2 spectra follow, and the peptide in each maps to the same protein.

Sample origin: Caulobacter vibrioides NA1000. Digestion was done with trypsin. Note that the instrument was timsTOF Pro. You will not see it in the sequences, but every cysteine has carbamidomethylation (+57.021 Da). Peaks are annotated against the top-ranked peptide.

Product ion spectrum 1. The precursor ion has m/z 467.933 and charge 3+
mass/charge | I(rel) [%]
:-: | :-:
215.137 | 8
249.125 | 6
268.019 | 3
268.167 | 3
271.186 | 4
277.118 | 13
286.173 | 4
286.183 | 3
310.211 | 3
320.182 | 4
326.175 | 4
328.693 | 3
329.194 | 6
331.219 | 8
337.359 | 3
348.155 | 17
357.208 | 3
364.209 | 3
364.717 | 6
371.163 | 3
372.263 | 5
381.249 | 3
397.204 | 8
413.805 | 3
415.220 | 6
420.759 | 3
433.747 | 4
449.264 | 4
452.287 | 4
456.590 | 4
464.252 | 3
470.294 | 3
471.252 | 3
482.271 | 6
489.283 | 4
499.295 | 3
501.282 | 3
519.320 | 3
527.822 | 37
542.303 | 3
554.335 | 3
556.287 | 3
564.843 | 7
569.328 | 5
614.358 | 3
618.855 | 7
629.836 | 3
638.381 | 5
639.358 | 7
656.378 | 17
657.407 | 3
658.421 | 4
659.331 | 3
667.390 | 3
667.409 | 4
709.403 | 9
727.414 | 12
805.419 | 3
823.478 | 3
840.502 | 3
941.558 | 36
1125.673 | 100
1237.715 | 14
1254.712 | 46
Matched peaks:
331.219 → y(2) +RR
656.378 → y(5) +PID
328.693 → y(5)++
727.414 → y(6) +A
364.209 → y(6)++
840.502 → y(7) +L
420.759 → y(7)++
941.558 → y(8) +T
527.822 → y(9)++ +L
1125.673 → y(10) +A
1254.712 → y(11) +E
277.118 → b(2) +FE
348.155 → b(3) +A
542.303 → y(4)-NH3
638.381 → y(5)-H2O
639.358 → y(5)-NH3
320.182 → y(5)-NH3++
709.403 → y(6)-H2O
823.478 → y(7)-NH3
554.335 → y(10)-H2O++
618.855 → y(11)-H2O++
249.125 → a(2)
215.137 → internal LT
268.167 → internal ALT-H2O
286.173 → internal ALT
397.204 → internal APID
415.220 → internal EALT
482.271 → internal PIDR
Candidate peptides:
#1 FEALTLAPIDRR, confident, 99%

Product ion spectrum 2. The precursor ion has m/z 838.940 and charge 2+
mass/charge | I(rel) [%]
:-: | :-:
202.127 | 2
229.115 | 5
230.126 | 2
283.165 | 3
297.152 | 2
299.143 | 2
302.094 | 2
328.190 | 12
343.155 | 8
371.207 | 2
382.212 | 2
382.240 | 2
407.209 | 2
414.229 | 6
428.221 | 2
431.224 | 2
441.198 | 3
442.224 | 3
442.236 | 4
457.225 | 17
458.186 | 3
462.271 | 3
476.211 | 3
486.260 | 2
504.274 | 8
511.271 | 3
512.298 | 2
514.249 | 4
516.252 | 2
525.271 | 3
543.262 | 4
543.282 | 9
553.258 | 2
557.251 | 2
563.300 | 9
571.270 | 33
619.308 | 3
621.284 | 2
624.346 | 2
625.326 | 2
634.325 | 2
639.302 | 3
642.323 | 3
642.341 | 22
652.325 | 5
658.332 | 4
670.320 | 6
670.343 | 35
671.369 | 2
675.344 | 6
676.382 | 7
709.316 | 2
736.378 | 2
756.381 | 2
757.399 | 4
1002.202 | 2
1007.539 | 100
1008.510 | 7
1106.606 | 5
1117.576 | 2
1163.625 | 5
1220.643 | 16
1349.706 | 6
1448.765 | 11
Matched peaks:
563.300 → y(5)
676.382 → y(6) +L
1007.539 → y(9) +PAY
504.274 → y(9)++
1106.606 → y(10) +V
1163.625 → y(11) +G
1220.643 → y(12) +G
1349.706 → y(13) +E
675.344 → y(13)++
1448.765 → y(14) +V
229.115 → b(2) +DL
328.190 → b(3) +V
457.225 → b(4) +E
514.249 → b(5) +G
571.270 → b(6) +G
670.343 → b(7) +V
553.258 → b(6)-H2O
652.325 → b(7)-H2O
642.341 → a(7)
431.224 → internal VPAY
Candidate peptides:
#1 DLVEGGVPAYLETVSK, confident, 99%

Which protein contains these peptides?
Xaa-pro aminopeptidase (CCNA_01593, A0A0H3C8H0).

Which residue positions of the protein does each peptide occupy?
DLVEGGVPAYLETVSK (98-113), FEALTLAPIDRR (547-558).

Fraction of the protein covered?
Sequence coverage is 5% (28 of 603 residues).